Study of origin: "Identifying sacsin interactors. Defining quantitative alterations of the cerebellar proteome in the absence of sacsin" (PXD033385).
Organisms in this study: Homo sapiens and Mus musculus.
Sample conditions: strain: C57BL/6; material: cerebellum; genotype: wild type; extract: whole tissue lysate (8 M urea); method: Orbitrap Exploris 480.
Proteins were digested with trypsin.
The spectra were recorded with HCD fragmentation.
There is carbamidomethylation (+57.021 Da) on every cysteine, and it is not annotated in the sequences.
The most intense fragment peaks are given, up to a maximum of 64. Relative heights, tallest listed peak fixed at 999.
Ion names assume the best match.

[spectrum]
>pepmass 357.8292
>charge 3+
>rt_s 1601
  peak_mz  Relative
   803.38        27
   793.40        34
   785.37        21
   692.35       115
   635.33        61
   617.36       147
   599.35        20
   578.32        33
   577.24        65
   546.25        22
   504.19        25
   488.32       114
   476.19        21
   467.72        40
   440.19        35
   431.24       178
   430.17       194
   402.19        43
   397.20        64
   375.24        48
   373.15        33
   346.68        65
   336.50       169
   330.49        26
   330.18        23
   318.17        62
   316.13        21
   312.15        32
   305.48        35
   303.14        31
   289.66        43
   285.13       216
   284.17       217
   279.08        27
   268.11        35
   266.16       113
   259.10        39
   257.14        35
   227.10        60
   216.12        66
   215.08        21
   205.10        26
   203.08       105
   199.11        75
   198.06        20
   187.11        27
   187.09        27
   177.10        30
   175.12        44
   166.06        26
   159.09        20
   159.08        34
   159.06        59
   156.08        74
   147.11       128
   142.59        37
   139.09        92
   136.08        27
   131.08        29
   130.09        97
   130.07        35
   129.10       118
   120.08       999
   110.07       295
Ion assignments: y1 147.11; y2 284.17; y2²⁺ 142.59; y3 431.24; y3²⁺ 216.12; y4²⁺ 289.66; y5 635.33; y5²⁺ 318.17; y6 692.35; y6²⁺ 346.68; y7 793.40; y7²⁺ 397.20; b2 279.08; y1-H2O 129.10; y1-NH3 130.09; y2-H2O 266.16; b2-CH4SO 215.08; b3-CH4SO 316.13; b4-CH4SO 373.15; b5-CH4SO 430.17; b6-CH4SO 577.24; parent-CH4SO³⁺ 336.50; TG-CO internal 131.08; TG internal 159.08; FH-CO internal 257.14; FH internal 285.13; Imm-H 110.07; Imm-F 120.08
Potential peptides:
#1 M[+15.9949]MTGGFFHK | toss-up
#2 MM[+15.9949]TGGFFHK | toss-up
Observed mass: 1070.466 Da